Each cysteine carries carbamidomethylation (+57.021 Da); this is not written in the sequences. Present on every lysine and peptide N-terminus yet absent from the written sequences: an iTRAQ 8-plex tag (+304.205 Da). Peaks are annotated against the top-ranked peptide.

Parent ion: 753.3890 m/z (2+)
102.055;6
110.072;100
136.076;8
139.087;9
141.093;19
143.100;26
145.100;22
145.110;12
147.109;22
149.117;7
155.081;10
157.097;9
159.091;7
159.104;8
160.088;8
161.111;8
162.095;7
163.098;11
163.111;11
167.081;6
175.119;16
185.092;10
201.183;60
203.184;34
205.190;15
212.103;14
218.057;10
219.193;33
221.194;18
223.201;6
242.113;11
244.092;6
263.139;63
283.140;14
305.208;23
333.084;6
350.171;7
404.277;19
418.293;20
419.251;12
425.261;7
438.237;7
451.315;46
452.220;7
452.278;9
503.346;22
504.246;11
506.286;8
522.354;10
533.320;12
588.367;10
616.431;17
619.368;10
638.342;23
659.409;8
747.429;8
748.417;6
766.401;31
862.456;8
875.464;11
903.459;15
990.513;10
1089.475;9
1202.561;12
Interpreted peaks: y(2) (263.139), y(3) (350.171), y(5) (504.246), b(1) (452.278), b(3) (638.342), b(4) (766.401), b(5) (903.459), a(5) (875.464), int. PGS (242.113), immonium H (110.072)
Putative peptide: FADQHVPGSPF
Probability: 99%
Other possibilities: -
Modifications: only the fixed ones
Explained intensity: 27%
Bond coverage: 7 of 10
Source protein: Filamin-A (FLNA, P21333)
Protein positions: 2120-2130
Measured neutral mass: 1504.763 Da
Specificity: one end was not made by the enzyme
Order taken from the database: A2-D3, P7-G8, P10-F11

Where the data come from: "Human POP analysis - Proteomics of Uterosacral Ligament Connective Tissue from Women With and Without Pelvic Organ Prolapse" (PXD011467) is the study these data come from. The sample was obtained from Homo sapiens. Experimental condition: material: uterosacral ligament connective tissue. Protease: trypsin. MS instrument: Q Exactive.